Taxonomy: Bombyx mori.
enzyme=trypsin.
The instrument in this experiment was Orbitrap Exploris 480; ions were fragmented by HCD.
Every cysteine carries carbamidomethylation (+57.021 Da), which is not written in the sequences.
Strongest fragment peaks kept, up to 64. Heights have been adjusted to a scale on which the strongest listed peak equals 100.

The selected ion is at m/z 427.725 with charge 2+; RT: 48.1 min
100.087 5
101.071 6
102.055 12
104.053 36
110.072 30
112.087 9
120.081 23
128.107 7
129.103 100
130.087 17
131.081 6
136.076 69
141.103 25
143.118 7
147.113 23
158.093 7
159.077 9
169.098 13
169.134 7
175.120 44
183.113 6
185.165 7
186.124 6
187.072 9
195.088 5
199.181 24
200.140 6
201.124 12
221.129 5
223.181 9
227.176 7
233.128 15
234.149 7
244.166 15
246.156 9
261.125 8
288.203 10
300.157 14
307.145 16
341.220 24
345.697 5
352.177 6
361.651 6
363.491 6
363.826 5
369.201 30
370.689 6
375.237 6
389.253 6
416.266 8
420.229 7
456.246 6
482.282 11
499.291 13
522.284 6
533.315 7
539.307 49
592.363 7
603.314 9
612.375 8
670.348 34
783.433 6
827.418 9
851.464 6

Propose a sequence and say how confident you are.
TGYLICK
ID confidence: 0.99
Could also be: none close

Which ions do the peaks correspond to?
129.103 y1-H2O, 136.076 imm Y, 147.113 y1, 130.087 y1-NH3, 307.145 y2, 159.077 b2, 533.315 y4, 420.229 y3, 131.081 a2
Looks chimeric with: AKGELIMGIGHR, charge 3, m/z 427.91; its peaks: 175.120 y1, 200.140 b2, 369.201 y3, 482.282 y4, 499.291 b5, 539.307 y5, 612.375 b6, 670.348 y6, 783.433 y7